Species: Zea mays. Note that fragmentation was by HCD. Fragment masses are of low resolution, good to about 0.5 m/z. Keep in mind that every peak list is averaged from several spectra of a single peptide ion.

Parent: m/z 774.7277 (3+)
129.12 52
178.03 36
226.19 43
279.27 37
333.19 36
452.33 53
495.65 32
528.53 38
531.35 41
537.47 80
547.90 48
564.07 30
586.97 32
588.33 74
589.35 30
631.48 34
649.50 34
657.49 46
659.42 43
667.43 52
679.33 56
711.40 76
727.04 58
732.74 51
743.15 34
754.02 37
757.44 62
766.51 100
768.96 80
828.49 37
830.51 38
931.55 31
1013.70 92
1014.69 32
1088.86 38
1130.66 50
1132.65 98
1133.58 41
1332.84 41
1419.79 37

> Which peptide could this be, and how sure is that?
{"KPAPGTDVHSTVSNTGNAGPSVTK": 0.99}

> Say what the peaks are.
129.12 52 y1-H2O
178.03 36 n/a
226.19 43 b2
279.27 37 b3-H2O
333.19 36 n/a
452.33 53 b9^2
495.65 32 n/a
528.53 38 n/a
531.35 41 y5
537.47 80 n/a
547.90 48 n/a
564.07 30 n/a
586.97 32 n/a
588.33 74 y6
589.35 30 y6 iso1
631.48 34 n/a
649.50 34 n/a
657.49 46 n/a
659.42 43 y7
667.43 52 b7
679.33 56 n/a
711.40 76 n/a
727.04 58 n/a
732.74 51 n/a
743.15 34 n/a
754.02 37 n/a
757.44 62 n/a
766.51 100 b8
768.96 80 precursor-H2O^3
828.49 37 y17^2
830.51 38 y9
931.55 31 y10
1013.70 92 y21^2
1014.69 32 n/a
1088.86 38 b23^2
1130.66 50 n/a
1132.65 98 y12
1133.58 41 y12 iso1
1332.84 41 y14
1419.79 37 y15

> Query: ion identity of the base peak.
m/z: 766.51 | Ion: b8 | Description: the first 8 residues (KPAPGTDV), charge 1+

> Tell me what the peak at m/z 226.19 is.
m/z 226.19 is assigned as b2, that is, the first 2 residues (KP), charge 1+.

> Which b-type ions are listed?
b2, b7, b8, b9 and b23.

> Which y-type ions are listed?
y5, y6, y7, y9, y10, y12, y14, y15, y17 and y21.